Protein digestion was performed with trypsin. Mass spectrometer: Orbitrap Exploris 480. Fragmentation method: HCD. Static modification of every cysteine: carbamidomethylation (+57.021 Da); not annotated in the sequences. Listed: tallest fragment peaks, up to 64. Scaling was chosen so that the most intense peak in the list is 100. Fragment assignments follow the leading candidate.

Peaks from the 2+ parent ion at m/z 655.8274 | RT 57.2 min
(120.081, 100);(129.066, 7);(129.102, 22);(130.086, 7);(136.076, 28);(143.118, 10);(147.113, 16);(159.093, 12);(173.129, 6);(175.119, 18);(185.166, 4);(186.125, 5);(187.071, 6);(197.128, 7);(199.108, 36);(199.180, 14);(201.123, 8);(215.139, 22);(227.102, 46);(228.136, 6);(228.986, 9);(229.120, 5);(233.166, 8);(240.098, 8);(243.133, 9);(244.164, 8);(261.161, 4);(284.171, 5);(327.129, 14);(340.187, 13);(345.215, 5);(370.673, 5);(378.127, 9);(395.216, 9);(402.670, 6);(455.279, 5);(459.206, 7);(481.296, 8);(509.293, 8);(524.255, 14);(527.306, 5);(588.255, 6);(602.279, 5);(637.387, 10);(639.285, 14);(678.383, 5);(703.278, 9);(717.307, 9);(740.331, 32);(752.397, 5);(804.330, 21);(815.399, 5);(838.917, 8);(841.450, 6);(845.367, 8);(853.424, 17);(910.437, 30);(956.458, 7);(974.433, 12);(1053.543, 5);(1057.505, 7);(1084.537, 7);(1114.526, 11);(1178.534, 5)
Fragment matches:
- 147.113: y1
- 752.397: y6
- 853.424: y7
- 1053.543: y9
- 129.102: y1-H2O
- 130.086: y1-NH3
- 240.098: b2-H2O
- 327.129: b3-H2O
- 459.206: internal-ESEI
- 120.081: imm F
Rank 1: [Acetyl]-SQSITFESEIK
Confidence: 90%
Competing matches: none
Modifications: acetylation on the N-terminus
Molecular formula: C57H91N13O22
Calculated mass: 1309.6402 Da
Precursor error: +0.1 ppm
Intensity explained: 26%
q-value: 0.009
Residues whose order the peaks leave open: S1-Q2, S3-I4, F6-I10